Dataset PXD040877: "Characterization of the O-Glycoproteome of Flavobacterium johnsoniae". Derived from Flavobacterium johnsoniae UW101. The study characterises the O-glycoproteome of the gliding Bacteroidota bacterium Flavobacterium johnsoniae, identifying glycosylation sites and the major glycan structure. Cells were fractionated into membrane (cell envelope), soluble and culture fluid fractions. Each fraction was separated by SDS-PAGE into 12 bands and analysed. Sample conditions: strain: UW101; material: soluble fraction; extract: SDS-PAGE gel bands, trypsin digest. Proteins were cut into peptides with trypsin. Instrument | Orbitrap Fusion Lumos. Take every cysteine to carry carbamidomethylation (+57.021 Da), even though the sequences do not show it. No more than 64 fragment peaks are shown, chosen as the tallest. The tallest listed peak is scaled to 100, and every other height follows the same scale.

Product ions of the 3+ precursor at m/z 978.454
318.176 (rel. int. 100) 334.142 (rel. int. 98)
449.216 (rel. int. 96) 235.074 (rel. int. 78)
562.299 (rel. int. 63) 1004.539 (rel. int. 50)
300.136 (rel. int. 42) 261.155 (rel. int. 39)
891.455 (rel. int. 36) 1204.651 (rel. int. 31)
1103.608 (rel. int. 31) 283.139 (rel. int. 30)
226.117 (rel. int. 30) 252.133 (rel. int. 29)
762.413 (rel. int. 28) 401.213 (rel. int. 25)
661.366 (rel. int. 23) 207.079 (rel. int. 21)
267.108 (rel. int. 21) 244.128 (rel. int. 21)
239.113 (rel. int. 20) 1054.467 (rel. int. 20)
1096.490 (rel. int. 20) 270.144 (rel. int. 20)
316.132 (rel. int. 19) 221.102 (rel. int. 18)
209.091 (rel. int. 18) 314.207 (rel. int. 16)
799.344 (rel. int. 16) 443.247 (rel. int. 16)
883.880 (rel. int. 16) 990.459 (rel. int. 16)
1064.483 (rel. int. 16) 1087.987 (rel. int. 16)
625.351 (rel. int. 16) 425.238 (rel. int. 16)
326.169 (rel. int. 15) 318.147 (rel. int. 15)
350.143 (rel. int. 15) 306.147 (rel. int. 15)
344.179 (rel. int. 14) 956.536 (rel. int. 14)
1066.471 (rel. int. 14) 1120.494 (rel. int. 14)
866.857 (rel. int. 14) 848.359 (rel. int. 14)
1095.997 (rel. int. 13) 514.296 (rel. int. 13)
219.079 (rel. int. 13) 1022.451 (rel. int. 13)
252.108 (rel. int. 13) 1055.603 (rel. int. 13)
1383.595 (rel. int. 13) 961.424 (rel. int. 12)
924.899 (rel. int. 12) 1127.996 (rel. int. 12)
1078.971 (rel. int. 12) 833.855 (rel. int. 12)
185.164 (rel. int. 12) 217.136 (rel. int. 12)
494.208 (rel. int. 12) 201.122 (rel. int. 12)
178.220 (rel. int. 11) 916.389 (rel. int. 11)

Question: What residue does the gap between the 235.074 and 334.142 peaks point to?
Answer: Delta = 99.068; match: valine (V) (residue mass 99.068).

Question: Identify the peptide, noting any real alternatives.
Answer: M[+15.9949]SVLNQNHNM[+15.9949]FDEHTVLETVLMGNK
Probability correct: 0.99

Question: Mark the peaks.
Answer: 261.155 is y2 +NK, 318.176 is y3 +G, 449.216 is y4 +M, 562.299 is y5 +L, 661.366 is y6 +V, 762.413 is y7 +T, 891.455 is y8 +E, 1004.539 is y9 +L, 1103.608 is y10 +V, 1204.651 is y11 +T, 235.074 is b2 +M[+15.9949]S, 334.142 is b3 +V, 1054.467 is b9, 244.128 is y2-NH3, 270.144 is b3-CH4SO, 316.132 is b3-H2O, 1127.996 is b19-H2O++, 207.079 is a2, 306.147 is a3, 201.122 is internal-TV, 221.102 is internal-HT-H2O, 239.113 is internal-HT, 252.108 is internal-NH, 267.108 is internal-EH, 314.207 is internal-TVL, 326.169 is internal-LET-H2O, 344.179 is internal-LET, 443.247 is internal-TVLE, 494.208 is internal-NQNH

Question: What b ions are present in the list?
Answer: b2, b3 and b9.

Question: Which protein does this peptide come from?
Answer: Probable ATP-binding protein YbiT (Fjoh_4550, A5FB71), residues 66 to 90.

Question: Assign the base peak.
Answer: That peak, m/z 318.176, is y3: the last 3 residues (GNK), charge 1+.

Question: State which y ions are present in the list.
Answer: y2, y3, y4, y5, y6, y7, y8, y9, y10 and y11.